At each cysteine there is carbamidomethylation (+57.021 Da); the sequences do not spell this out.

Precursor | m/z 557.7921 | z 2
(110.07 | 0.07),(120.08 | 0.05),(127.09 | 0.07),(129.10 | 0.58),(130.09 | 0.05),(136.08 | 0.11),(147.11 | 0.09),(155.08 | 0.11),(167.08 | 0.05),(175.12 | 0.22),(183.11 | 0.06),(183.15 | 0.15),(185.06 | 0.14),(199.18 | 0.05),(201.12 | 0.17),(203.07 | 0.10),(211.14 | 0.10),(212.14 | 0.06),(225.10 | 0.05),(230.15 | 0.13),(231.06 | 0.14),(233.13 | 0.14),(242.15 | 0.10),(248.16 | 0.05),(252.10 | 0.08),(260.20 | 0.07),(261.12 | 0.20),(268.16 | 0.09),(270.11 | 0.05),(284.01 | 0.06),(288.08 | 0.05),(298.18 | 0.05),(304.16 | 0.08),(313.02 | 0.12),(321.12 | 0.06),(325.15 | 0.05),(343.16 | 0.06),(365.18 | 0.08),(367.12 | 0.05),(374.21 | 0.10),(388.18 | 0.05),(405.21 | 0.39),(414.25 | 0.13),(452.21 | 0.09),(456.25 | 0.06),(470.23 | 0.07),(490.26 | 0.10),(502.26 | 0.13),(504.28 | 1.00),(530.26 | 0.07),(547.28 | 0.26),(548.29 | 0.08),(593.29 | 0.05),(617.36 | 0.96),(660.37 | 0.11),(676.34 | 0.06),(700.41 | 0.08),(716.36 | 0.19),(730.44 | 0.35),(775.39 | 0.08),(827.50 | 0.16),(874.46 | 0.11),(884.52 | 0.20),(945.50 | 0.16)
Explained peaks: y(1) at 175.12 | y(2) at 304.16 | y(3) at 405.21 | y(4) at 504.28 | y(5) at 617.36 | y(6) at 730.44 | y(7) at 827.50 | y(7)++ at 414.25 | y(8) at 884.52 | b(2) at 231.06 | b(3) at 288.08 | y(3)-NH3 at 388.18 | b(4)-H2O at 367.12 | b(6)-H2O at 593.29 | a(2) at 203.07 | GP-CO internal at 127.09 | GP internal at 155.08 | VT-H2O internal at 183.11 | PL-CO internal at 183.15 | VT internal at 201.12 | PL internal at 211.14 | GPL internal at 268.16 | DGP internal at 270.11
Likeliest peptide: DDGPLLVTER (0.99)
Mods: none
Theoretical neutral mass: 1113.5666 Da
Protein match: Leucine-rich repeats and immunoglobulin-like domains protein 2 (LRIG2, O94898)
Position in protein: 732-741
Neutral mass: 1113.570 Da

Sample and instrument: Taxonomy: Homo sapiens. Proteins were cut into peptides with trypsin. Fragment ions were generated by HCD.